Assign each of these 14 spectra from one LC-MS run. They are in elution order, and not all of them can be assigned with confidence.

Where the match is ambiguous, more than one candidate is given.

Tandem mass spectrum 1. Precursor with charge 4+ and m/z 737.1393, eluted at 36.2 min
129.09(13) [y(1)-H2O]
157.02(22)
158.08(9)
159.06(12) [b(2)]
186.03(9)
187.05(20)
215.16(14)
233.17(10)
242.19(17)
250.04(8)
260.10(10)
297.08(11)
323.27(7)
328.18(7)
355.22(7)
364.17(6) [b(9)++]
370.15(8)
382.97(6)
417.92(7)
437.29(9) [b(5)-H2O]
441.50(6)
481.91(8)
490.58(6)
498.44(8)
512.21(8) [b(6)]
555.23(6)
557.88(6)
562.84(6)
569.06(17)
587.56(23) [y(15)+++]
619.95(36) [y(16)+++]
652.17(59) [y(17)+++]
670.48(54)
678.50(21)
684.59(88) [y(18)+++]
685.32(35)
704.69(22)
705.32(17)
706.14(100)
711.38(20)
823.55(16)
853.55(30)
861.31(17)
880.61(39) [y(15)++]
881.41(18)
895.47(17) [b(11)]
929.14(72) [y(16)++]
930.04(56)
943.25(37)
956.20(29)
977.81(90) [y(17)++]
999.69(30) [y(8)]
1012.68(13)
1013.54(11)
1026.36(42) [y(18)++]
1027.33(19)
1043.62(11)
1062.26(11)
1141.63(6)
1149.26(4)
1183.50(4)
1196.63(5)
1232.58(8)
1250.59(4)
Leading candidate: SAPAQGGSAPAPPPPPTHTVQHEGFLLRK (90%)
Modifications: none; Molecular formula: C132H205N39O38; Intensity explained: 40%

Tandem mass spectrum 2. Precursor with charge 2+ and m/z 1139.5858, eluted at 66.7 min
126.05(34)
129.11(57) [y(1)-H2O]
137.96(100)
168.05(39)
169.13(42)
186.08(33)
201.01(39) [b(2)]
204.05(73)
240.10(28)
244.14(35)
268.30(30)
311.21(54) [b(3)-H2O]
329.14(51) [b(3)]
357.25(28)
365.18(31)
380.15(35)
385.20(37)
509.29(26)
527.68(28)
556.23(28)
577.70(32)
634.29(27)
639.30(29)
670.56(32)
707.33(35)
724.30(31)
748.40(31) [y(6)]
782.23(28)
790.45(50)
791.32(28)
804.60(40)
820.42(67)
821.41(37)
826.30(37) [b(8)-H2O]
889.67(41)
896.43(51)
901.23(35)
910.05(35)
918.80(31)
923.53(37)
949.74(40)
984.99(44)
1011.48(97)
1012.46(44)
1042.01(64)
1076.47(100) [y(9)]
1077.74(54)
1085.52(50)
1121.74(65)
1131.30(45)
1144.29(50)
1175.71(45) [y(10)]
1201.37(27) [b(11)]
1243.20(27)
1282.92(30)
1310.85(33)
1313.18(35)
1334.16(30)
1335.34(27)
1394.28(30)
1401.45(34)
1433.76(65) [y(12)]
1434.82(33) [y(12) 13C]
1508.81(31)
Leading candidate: VTQLDSTVEEVSLQDINMKK as its M+1 isotope (90%)
Modifications: none; Molecular formula: C96H165N25O36S; Intensity explained: 20%; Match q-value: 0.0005; Protein: Actin-binding protein WASF3 (Wasf3, Q8VHI6)

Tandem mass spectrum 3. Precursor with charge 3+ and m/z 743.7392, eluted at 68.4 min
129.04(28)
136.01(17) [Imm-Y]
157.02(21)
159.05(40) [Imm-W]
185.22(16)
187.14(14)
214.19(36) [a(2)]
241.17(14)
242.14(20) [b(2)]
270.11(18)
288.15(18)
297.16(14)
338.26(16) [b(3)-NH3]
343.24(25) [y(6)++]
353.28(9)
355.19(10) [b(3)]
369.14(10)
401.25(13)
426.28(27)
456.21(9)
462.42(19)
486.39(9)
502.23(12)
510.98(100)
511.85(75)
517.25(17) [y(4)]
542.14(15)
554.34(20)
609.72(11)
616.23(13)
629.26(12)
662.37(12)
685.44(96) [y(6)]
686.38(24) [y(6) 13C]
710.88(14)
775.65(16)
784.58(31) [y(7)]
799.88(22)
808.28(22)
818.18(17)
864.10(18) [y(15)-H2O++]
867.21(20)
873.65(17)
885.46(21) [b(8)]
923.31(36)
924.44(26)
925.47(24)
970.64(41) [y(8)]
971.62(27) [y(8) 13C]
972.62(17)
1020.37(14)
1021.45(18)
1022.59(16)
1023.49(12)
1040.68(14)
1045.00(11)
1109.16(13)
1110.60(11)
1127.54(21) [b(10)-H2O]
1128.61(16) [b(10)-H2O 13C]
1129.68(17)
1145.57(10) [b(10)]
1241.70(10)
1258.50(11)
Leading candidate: QIIEEQSGPYIWVPAKEKL as its M+1 isotope (99%)
Modifications: none; Molecular formula: C104H162N24O30; Intensity explained: 35%; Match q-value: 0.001; Protein: Disks large homolog 1 (Dlg1, Q811D0)

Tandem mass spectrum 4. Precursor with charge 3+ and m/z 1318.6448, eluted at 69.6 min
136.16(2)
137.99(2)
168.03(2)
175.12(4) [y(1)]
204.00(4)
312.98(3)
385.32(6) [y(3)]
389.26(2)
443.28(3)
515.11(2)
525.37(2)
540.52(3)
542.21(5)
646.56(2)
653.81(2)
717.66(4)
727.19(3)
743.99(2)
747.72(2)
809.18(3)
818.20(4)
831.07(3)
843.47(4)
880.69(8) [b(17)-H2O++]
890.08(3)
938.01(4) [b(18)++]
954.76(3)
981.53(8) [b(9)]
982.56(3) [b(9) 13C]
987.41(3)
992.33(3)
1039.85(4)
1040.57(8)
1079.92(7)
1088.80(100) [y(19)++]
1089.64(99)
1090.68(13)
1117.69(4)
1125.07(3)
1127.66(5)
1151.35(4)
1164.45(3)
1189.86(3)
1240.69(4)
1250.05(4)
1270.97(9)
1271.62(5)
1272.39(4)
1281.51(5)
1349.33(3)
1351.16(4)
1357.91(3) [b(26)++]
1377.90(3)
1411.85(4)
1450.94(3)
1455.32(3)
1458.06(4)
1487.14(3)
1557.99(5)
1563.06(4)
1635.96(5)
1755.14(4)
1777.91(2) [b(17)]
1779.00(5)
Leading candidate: YTAGTPYKVPPTQSNTAPPPYSPSPNPYQTAMYPIR as its M+1 isotope (35%) or YTAGTPYKVPPTQSNTAPPPYSPSPNPYQ(deam)TAMYPIR (15%)
Either deamidation, or the instrument picked a heavier isotope.

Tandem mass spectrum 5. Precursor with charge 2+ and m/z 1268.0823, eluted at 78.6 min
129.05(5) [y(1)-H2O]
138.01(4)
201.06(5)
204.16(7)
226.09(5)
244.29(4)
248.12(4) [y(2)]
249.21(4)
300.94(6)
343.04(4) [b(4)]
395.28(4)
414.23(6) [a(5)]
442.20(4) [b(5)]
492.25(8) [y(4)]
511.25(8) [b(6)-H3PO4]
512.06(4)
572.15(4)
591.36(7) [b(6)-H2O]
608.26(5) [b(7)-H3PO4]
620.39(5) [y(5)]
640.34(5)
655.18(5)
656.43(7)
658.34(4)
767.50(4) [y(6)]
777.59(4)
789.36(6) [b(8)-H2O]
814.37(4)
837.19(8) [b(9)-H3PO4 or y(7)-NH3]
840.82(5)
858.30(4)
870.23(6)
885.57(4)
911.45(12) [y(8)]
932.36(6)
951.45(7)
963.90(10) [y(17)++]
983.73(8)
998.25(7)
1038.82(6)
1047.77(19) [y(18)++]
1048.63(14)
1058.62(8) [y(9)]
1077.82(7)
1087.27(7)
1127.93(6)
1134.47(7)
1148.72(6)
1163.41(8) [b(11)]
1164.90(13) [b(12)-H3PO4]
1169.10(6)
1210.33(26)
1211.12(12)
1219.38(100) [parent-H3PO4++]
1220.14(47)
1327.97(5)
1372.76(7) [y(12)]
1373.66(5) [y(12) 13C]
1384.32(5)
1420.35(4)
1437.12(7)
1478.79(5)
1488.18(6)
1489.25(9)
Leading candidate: LGGDVS(ph)PTQIDVSQFGSFKEDTK (95%)
Modifications: phosphorylation on S6; Molecular formula: C107H168N27O42P; Intensity explained: 45%; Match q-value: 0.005; Protein: Microtubule-associated protein 1B (Map1b, P14873)

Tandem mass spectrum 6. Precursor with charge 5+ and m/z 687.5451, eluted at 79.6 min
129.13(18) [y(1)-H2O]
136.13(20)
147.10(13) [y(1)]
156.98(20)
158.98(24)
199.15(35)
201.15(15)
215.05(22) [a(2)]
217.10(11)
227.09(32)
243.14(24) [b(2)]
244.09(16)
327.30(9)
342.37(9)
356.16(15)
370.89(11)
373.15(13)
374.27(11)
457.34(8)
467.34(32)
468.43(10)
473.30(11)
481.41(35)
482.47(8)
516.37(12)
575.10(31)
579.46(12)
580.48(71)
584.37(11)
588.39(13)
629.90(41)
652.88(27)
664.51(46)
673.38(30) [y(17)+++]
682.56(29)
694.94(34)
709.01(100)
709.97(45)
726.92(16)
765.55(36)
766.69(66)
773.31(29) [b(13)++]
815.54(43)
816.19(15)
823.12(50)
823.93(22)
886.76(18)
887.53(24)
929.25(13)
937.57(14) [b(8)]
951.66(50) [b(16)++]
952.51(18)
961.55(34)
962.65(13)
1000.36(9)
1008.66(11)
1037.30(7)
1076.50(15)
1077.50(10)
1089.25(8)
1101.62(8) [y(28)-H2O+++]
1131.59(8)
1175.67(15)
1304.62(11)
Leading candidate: LEEQLND(-h2o)LTELHQNEILNLKQELASMEEK (40%) or LEE(-h2o)QLNDLTELHQNEILNLKQELASMEEK (35%) or LEEQLNDLTE(-h2o)LHQNEILNLKQELASMEEK (5%)
The fragments leave the site open.

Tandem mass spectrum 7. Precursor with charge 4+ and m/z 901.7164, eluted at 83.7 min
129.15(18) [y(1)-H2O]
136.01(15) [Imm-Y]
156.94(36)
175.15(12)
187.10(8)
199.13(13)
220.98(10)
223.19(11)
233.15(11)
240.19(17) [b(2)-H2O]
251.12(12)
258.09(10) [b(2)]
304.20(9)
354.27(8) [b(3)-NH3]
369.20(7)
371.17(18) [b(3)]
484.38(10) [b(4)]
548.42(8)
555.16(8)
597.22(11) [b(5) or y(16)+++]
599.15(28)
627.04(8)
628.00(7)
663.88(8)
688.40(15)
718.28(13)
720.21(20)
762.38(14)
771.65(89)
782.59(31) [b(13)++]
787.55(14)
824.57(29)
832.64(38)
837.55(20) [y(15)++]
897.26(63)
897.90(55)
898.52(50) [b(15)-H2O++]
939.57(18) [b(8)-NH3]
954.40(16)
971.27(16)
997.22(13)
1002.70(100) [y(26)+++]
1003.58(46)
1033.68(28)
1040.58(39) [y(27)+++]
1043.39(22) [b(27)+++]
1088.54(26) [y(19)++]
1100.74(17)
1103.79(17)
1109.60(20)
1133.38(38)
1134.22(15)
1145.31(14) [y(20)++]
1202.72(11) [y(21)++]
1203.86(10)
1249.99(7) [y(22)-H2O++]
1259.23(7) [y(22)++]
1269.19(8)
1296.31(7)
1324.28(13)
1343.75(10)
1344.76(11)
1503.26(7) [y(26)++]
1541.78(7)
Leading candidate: EKLILPYVELDLHSYDLGIENRDATNDQVTK as its M+2 isotope (80%)

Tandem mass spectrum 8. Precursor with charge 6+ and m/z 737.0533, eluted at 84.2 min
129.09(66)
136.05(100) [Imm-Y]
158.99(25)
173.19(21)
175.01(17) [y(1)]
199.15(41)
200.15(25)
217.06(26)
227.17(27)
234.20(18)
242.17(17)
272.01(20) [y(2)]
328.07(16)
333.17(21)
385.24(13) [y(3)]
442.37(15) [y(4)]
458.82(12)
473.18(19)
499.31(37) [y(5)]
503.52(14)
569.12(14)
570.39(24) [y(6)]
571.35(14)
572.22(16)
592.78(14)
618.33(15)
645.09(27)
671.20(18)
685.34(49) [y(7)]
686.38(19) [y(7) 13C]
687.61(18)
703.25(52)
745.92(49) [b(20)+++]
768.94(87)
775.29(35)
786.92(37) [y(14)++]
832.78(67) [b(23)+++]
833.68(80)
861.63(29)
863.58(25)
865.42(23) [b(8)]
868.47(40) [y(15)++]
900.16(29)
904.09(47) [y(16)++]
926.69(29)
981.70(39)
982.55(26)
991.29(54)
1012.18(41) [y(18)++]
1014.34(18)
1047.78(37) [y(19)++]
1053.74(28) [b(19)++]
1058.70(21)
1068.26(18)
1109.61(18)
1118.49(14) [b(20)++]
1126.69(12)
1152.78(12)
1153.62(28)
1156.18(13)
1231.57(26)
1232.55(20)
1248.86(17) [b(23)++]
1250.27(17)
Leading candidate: NSKPVHTTILNPHIHLMGDESACIAYIRITQYLDAGGIPR as its M+2 isotope (85%)
Modifications: none; Molecular formula: C195H312N56O57S2; Intensity explained: 37%; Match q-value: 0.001; Protein: Calcium/calmodulin-dependent protein kinase type II subunit alpha (Camk2a, P11798)

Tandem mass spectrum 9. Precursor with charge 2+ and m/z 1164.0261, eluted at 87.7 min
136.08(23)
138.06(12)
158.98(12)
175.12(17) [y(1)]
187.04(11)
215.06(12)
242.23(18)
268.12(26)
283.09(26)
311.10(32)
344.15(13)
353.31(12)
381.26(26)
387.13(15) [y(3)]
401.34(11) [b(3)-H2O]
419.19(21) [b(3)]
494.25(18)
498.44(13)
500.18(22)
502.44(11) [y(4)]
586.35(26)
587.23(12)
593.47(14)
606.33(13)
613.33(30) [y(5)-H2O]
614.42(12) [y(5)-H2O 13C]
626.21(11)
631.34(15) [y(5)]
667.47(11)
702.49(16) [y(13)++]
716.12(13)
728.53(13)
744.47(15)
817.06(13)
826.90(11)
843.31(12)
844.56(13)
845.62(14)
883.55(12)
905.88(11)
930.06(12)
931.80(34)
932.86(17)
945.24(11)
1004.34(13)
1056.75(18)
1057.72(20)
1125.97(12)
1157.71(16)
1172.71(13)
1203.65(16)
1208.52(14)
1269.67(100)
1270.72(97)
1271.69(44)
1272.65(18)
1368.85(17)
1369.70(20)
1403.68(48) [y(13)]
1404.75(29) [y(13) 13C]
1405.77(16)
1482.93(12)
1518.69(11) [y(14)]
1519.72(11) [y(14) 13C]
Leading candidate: WMTIEFDPQCGTAQSEDVIR as its M+1 isotope (90%)
Modifications: none; Molecular formula: C100H152N26O34S2; Intensity explained: 20%; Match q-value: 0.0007; Protein: E3 ubiquitin-protein ligase MYCBP2 (Mycbp2, Q7TPH6)

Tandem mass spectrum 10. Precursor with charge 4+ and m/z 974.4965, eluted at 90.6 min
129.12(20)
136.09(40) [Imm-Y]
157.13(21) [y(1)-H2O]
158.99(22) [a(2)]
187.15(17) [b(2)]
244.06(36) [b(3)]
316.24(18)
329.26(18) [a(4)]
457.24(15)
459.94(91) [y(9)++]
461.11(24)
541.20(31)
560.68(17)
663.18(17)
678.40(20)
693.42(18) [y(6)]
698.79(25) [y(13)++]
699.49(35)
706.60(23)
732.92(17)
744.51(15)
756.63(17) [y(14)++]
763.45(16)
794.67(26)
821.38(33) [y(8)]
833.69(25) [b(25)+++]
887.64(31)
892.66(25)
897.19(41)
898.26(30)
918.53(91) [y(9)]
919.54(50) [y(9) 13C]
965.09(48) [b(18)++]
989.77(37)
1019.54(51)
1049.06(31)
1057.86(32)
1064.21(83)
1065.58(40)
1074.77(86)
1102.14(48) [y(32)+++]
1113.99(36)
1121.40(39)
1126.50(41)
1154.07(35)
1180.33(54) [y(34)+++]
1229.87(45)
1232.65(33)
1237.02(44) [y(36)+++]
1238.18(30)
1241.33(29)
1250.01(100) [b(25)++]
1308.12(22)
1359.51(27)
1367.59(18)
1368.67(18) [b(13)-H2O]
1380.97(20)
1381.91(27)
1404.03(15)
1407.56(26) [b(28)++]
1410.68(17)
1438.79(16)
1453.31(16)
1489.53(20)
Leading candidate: GEGLYADPYGLLHEGRLSLAAAAGDPFAYPGAGGLYKR as its M+1 isotope (90%)
Modifications: none; Molecular formula: C178H265N47O52; Intensity explained: 40%; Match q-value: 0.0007; Protein: SRC kinase signaling inhibitor 1 (Srcin1, A0A571BG39)

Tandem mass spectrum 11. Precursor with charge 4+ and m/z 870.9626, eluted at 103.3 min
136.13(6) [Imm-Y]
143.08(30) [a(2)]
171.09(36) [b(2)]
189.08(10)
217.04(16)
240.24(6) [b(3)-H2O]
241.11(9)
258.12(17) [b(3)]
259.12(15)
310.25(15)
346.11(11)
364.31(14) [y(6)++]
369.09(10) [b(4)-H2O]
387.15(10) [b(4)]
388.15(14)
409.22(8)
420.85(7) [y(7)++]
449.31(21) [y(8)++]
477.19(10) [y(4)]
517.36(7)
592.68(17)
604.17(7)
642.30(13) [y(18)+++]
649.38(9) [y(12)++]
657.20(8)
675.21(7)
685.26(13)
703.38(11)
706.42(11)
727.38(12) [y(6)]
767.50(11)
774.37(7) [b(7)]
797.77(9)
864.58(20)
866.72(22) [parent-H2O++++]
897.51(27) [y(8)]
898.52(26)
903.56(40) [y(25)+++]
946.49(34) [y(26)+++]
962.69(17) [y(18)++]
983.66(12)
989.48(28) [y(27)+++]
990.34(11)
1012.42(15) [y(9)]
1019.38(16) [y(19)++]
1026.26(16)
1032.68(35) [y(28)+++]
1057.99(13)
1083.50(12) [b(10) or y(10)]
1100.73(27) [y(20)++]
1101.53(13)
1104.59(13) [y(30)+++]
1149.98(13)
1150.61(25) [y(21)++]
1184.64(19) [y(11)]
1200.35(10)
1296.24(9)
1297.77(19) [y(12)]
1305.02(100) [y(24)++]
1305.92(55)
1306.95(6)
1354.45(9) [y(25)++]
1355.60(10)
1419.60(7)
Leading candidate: VASEEEEVPLVVYLKENAALLTAN(deam)GLHLSQSR (99%)
Modifications: deamidation on N24; Molecular formula: C153H250N40O52; Intensity explained: 61%; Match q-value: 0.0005; Protein: Synaptopodin (Synpo, Q8CC35)

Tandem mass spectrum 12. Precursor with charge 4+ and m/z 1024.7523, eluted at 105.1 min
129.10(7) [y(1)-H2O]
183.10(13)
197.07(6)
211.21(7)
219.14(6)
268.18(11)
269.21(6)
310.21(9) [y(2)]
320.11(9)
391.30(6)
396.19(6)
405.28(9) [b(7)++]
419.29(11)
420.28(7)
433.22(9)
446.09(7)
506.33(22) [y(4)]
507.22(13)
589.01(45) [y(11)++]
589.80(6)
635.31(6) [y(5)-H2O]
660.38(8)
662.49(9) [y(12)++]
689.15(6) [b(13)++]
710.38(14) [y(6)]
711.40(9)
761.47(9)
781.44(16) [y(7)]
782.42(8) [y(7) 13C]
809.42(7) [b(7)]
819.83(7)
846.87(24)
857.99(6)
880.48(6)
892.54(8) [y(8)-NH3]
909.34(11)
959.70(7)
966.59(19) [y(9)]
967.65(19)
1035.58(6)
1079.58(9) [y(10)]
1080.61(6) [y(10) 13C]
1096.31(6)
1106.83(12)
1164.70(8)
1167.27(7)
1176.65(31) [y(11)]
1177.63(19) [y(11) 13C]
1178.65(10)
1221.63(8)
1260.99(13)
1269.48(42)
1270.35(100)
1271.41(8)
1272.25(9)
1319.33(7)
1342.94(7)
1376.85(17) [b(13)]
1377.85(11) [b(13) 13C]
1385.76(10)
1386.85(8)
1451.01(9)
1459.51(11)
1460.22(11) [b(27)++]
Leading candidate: MKEIGLHPADGQVCFGQLLGMCDQISFPLGQAGFPVYK as its M+1 isotope (65%) or MKEIGLHPADGQVCFGQLLGMCDQ(deam)ISFPLGQAGFPVYK (5%) or MKEIGLHPADGQVCFGQ(deam)LLGMCDQISFPLGQAGFPVYK (5%)
Either deamidation, or the instrument picked a heavier isotope.

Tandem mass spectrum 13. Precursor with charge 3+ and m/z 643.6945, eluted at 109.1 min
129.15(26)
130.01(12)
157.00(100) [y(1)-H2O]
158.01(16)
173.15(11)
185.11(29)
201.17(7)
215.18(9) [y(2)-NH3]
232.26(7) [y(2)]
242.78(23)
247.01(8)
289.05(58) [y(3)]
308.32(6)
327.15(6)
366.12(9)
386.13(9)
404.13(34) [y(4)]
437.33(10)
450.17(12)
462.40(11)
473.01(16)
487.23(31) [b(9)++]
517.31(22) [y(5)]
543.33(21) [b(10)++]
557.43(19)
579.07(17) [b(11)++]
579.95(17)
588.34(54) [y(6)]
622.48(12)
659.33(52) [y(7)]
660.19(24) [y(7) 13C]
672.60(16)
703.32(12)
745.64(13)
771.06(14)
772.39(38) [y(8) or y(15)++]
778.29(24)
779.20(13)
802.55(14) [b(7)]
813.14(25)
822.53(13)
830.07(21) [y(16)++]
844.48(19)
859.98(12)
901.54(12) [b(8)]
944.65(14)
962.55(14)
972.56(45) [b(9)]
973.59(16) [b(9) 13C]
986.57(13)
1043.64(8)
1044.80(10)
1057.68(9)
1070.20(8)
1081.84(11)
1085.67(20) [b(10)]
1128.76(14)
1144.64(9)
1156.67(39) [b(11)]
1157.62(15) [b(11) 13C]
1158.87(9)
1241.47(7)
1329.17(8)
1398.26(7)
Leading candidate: GLVDFRNVALALAALDGGR as its M+1 isotope (98%)
Modifications: none; Molecular formula: C85H142N26O25; Intensity explained: 54%; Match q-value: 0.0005; Protein: Lysophospholipid acyltransferase LPCAT4 (Lpcat4, Q6NVG1)

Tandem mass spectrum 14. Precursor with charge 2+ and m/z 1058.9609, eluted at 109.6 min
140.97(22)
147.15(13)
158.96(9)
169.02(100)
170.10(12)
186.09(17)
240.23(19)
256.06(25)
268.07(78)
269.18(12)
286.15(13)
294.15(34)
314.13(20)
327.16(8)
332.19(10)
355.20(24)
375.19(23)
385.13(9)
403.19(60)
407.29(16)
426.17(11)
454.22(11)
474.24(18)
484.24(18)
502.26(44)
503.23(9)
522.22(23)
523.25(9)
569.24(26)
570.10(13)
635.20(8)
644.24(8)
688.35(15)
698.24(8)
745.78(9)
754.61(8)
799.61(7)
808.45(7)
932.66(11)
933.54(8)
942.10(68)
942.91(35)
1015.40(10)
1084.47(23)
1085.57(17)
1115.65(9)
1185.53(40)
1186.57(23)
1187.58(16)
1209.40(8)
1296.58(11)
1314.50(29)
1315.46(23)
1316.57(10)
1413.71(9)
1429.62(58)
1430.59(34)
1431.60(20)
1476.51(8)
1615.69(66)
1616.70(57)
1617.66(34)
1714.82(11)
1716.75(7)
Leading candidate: no peptide assigned

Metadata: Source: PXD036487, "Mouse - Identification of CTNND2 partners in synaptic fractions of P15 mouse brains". The sample analysed here came from Mus musculus. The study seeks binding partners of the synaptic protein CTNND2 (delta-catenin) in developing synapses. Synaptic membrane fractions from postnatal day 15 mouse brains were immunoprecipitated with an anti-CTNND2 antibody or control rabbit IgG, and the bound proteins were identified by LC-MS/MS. Sample conditions: strain: Swiss; material: brain synaptic membrane fraction; time: postnatal day 15. The peptides come from proteins digested with trypsin. Run on Orbitrap Fusion, fragmented with HCD. Fragment m/z values are accurate only to about 0.5.